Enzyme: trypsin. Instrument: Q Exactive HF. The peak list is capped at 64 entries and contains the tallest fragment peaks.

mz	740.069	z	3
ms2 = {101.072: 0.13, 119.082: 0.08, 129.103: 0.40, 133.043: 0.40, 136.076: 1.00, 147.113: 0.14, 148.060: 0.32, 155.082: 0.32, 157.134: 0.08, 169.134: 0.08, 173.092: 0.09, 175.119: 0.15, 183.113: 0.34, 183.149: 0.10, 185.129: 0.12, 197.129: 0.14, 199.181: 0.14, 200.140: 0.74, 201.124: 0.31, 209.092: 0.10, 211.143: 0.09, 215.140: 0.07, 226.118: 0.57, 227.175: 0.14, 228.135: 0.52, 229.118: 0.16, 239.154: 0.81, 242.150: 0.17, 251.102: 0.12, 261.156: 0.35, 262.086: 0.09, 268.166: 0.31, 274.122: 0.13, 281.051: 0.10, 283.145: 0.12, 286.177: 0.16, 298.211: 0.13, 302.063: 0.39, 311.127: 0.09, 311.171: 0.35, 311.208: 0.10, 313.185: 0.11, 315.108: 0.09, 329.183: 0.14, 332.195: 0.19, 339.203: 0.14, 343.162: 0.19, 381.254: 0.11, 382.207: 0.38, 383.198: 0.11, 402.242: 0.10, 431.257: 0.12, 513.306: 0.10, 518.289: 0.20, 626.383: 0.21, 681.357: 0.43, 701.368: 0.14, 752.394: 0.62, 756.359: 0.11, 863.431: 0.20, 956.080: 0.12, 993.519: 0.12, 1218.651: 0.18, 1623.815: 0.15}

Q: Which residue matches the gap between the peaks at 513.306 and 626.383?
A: The residue mass of leucine or isoleucine (L/I) is 113.084, which matches the gap of 113.077.

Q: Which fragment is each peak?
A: 101.072 (imm. Q); 129.103 (y1-H2O); 133.043 (imm. C(cam)); 136.076 (imm. Y); 147.113 (y1); 155.082 (int. PG); 157.134 (int. AL-CO); 173.092 (int. TA); 185.129 (int. AL); 197.129 (int. LT-H2O); 199.181 (int. LL-CO); 200.140 (a2); 215.140 (int. LT); 226.118 (int. PGA); 227.175 (int. LL); 228.135 (b2); 242.150 (int. LQ); 251.102 (int. YS); 261.156 (y2); 262.086 (int. TC(+57.02)); 268.166 (int. LTA-H2O); 286.177 (int. LTA); 298.211 (int. ALL); 311.171 (b3-H2O); 313.185 (int. ALQ); 329.183 (b3); 332.195 (y3); 339.203 (int. PGAL); 382.207 (b4-H2O); 383.198 (b4-NH3); 431.257 (y4); 513.306 (b5); 518.289 (y5); 626.383 (b6); 681.357 (y6); 752.394 (y7); 863.431 (y8-NH3); 1218.651 (y12)

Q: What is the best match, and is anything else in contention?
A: NLTALLLTC(+57.02)PGALQAYSVANK (0.99)

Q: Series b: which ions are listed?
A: b2, b3, b5 and b6.

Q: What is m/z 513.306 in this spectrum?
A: At m/z 513.306 the ion is b5, which denotes the first 5 residues (NLTAL), charge 1+.

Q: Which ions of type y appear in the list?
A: y1, y2, y3, y4, y5, y6, y7 and y12.

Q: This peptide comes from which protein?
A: Phosphoinositide 3-kinase adapter protein 1 (Pik3ap1, Q9EQ32), residues 351 to 371.